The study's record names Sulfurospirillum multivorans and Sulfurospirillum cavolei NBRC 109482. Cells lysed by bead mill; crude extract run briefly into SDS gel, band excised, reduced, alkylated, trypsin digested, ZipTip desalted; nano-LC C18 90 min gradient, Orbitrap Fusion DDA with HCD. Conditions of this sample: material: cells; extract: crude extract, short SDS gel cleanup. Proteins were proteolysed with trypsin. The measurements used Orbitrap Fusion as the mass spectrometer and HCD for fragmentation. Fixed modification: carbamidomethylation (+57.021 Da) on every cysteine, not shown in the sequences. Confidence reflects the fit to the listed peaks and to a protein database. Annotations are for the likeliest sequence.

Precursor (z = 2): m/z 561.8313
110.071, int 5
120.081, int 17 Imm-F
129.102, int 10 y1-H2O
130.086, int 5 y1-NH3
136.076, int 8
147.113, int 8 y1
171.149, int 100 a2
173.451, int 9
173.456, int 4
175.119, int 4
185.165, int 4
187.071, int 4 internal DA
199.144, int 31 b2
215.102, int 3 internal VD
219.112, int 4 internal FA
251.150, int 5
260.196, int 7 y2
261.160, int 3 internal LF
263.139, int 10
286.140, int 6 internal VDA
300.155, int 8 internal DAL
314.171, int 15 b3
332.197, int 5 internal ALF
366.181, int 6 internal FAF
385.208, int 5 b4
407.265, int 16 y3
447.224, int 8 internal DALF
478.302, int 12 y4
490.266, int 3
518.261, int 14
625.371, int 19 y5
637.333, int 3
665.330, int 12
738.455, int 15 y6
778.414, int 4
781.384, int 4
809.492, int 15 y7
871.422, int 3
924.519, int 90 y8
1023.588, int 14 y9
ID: VVDALFAFLK
Confidence: 0.99
PTMs: none
Elemental formula: C56H87N11O13
Calculated mass: 1121.6485 Da
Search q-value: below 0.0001
Residues whose order the peaks leave open: none